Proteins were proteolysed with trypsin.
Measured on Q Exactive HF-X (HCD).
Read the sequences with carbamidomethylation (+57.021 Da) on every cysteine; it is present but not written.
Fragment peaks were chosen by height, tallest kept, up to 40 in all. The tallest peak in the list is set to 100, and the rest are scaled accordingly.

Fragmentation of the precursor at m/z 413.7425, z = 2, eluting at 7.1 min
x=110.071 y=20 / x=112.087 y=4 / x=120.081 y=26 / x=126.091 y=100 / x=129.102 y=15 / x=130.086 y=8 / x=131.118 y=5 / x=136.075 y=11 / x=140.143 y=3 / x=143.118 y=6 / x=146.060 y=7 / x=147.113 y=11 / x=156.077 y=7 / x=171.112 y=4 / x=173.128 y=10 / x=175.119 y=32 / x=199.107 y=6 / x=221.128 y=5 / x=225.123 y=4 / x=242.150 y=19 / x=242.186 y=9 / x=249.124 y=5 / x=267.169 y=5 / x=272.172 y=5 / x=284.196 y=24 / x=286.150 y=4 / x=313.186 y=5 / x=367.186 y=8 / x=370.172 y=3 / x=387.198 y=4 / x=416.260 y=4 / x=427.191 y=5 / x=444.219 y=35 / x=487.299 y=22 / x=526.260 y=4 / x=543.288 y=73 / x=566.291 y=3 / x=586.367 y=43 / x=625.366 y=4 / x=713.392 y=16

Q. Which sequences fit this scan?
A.
  LK[Acetyl]VGDPR (99%)

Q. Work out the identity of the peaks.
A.
- imm. R-17, 112.09
- imm. K(ac)-17, 126.09
- imm. K(ac), 143.12
- y1, 175.12
- b2-17, 267.17
- y2, 272.17
- b2, 284.20
- y3-17, 370.17
- y3, 387.20
- y4-17, 427.19
- y4, 444.22
- y5-17, 526.26
- y5, 543.29
- y6, 713.39

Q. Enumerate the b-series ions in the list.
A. b2.